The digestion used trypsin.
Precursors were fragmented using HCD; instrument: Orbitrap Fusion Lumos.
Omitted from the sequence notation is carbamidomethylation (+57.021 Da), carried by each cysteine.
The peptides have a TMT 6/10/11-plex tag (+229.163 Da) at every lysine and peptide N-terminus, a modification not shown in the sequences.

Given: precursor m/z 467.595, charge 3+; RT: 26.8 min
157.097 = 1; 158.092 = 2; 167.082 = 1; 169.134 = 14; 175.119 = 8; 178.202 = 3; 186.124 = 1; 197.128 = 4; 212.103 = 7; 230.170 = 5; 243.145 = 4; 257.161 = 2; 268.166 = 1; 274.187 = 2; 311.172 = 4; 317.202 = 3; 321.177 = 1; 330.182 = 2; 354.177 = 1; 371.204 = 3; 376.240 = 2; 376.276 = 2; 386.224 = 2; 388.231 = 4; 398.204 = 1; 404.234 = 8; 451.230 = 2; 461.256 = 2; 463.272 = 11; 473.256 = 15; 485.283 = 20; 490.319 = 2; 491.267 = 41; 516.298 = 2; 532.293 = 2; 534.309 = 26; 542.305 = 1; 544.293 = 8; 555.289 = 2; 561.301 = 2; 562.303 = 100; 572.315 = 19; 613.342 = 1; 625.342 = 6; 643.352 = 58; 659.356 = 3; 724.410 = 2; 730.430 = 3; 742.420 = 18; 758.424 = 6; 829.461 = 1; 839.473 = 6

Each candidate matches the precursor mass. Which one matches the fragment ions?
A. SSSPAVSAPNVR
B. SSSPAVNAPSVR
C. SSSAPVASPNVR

C; SSSAPVASPNVR.

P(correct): 0.99
Interpreted peaks:
- 562.303: b4
- 643.352: y6
- 491.267: b3
- 534.309: a4
- 485.283: y4
- 572.315: y5
- 742.420: y7
- 473.256: b3-H2O
- 169.134: int PV-CO
- 463.272: a3
- 544.293: b4-H2O
- 404.234: b2
- 175.119: y1
- 212.103: int PN
- 758.424: b6
- 839.473: y8
- 625.342: y6-H2O
- 230.170: whole tag
- 243.145: y4++
- 311.172: int PNV
- 197.128: int PV
- 388.231: y3
- 371.204: y3-NH3
- 317.202: b1
- 730.430: a6
- 659.356: b5
- 555.289: y5-NH3
- 274.187: y2
- 724.410: y7-H2O
- 257.161: y2-NH3
- 376.240: a2
- 158.092: y1-NH3
- 386.224: b2-H2O
- 829.461: b7
- 268.166: int APV
- 398.204: int SPNV